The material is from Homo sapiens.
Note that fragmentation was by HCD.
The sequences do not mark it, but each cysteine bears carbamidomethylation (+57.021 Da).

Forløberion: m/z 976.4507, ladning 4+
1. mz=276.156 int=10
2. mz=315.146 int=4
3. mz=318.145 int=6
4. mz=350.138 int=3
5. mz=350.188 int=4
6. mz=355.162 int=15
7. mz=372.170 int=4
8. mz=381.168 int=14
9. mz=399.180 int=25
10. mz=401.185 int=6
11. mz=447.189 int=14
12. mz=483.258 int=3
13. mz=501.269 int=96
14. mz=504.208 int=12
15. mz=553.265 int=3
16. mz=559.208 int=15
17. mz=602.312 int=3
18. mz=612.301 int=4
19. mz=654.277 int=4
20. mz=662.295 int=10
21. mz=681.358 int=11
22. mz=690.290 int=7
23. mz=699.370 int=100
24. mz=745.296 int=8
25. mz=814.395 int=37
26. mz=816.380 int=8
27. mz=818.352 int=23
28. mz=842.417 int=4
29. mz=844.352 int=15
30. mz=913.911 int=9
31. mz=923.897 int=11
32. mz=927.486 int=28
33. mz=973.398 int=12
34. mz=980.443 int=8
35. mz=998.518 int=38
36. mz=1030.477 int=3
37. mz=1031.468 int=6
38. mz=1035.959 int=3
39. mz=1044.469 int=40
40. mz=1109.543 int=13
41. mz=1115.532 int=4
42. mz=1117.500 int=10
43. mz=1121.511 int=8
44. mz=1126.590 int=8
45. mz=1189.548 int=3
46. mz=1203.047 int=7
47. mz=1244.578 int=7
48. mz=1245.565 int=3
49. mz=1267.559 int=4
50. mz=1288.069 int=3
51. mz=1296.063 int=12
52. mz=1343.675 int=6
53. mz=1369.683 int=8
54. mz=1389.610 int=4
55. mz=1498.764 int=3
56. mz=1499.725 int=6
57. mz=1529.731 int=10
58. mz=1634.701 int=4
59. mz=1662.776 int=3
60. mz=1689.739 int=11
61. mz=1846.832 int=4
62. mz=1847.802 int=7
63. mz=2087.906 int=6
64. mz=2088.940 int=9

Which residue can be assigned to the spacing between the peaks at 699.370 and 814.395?
The observed gap, 115.025, agrees with the residue mass of aspartate (D), 115.027.

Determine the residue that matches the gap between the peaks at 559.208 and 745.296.
With a residue mass of 186.079, tryptophan (W) matches the gap of 186.088.

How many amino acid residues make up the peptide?
Residues: 32.

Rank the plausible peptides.
NFHCWVESWMTRPDLQPGYEGWQALDPTPQEK
Confidence: 99%
Runners-up: none in contention

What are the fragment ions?
276.156 y2, 315.146 int. WQ, 318.145 int. PGY, 350.138 int. GYE, 350.188 y6++, 355.162 int. PQE, 372.170 int. GWQ, 381.168 b3-H2O, 399.180 b3, 447.189 int. PGYE, 483.258 y4-H2O, 501.269 y4, 504.208 int. PGYEG, 553.265 int. PTPQE, 559.208 b4, 602.312 y5, 681.358 y6-H2O, 690.290 int. PGYEGW, 699.370 y6, 745.296 b5, 814.395 y7, 844.352 b6, 923.897 b14++, 927.486 y8, 973.398 b7, 980.443 b15++, 998.518 y9, 1030.477 b25+++, 1035.959 b16-NH3++, 1044.469 b16++, 1109.543 y10-NH3, 1115.532 y28+++, 1121.511 b18++, 1126.590 y10, 1203.047 b19++, 1267.559 b20++, 1296.063 b21++, 1369.683 y12, 1634.701 b12, 2087.906 b16

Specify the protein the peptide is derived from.
Protein-glutamine gamma-glutamyltransferase 2 (TGM2, P21980), residues 333 to 364.

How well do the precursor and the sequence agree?
That is an error of +3.1 ppm, since the calculated m/z is 976.4477.